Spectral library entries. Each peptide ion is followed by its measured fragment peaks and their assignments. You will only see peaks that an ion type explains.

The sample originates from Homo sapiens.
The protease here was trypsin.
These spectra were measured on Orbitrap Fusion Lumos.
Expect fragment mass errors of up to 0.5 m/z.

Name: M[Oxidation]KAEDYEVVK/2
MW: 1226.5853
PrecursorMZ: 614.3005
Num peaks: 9
128.99 999 y(1)-H2O
147.03 518 y(1)
246.03 450 y(2)
275.93 350 b(2)
328.06 284 y(3)-NH3
474.17 290 y(4)
573.05 652 b(5)-H2O
574.23 252 b(5)-H2O isotope
881.25 296 y(7)
Reliability: near certain, 99%